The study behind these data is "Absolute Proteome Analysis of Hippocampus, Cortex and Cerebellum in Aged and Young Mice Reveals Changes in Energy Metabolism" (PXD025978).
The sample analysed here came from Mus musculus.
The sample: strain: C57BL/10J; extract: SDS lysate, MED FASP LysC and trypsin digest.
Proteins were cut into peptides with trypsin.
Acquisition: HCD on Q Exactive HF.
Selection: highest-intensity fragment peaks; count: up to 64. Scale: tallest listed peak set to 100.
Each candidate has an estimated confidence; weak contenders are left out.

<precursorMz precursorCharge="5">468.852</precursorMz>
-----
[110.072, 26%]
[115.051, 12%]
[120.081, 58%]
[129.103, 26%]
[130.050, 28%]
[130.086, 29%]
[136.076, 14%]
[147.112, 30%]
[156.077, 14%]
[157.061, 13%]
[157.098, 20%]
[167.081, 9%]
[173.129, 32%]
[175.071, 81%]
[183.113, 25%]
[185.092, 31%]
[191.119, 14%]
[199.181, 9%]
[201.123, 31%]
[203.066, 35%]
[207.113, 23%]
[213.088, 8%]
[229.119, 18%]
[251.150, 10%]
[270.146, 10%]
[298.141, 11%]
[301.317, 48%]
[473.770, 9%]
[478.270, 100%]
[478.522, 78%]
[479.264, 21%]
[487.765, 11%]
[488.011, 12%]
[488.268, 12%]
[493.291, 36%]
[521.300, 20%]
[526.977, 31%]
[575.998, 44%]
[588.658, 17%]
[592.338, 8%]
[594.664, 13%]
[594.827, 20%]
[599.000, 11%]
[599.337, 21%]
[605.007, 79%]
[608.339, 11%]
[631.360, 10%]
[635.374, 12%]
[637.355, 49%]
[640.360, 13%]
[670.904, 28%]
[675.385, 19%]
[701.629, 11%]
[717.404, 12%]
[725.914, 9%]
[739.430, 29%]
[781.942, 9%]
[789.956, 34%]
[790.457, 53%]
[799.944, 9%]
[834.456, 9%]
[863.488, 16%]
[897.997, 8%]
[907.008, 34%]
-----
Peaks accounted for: {"175.07": "a2", "605.01": "y15+++", "120.08": "imm F", "790.46": "y13++ 13C", "637.36": "y16+++", "576.00": "y14+++", "493.29": "y12+++", "203.07": "b2", "907.01": "y15++", "789.96": "y13++", "173.13": "SL-CO internal", "185.09": "PS internal", "526.98": "y13+++", "201.12": "SL internal", "147.11": "y1", "739.43": "y12++", "130.09": "y1-NH3", "670.90": "y11++", "129.10": "y1-H2O", "110.07": "imm H", "183.11": "SL-H2O internal", "157.10": "PS-CO internal", "229.12": "LD internal", "863.49": "y14++", "298.14": "b3-H2O", "167.08": "PS-H2O internal", "213.09": "DP internal", "898.00": "y15-H2O++"}
Proposed peptide: DSLDPSFTHALRLVNREIEK, 90%
Elemental formula: C102H166N30O33
Monoisotopic mass: 2339.2234 Da
Matched intensity: 58%
Bonds covered: 8 of 19
Organism: Mus musculus
Precursor neutral mass: 2339.224 Da
Order taken from the database: D1-S2, L3-D4, A10-E19